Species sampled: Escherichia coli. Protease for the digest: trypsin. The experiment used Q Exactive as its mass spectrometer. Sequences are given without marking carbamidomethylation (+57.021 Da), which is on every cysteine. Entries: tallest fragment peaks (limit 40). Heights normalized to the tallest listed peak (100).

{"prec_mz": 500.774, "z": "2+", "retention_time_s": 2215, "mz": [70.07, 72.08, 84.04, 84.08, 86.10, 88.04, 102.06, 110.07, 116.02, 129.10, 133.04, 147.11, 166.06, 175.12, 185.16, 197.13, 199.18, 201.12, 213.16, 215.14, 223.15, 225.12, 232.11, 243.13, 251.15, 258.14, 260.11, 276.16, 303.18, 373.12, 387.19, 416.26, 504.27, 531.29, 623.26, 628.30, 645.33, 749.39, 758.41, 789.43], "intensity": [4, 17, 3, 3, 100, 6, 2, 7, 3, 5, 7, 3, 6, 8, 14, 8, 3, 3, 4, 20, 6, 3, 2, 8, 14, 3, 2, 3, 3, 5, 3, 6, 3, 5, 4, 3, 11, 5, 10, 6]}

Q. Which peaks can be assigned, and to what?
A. 175.12: y1 +R, 303.18: y2 +Q, 416.26: y3 +L, 531.29: y4 +D, 645.33: y5 +N, 758.41: y6 +L, 243.13: b2 +EL, 628.30: y5-NH3, 225.12: b2-H2O, 102.06: a1, 215.14: a2, 84.04: imm. E-H2O, 86.10: imm. L/I, 88.04: imm. D

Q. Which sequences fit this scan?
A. ELLNDLQR
Certainty: near certain, 99%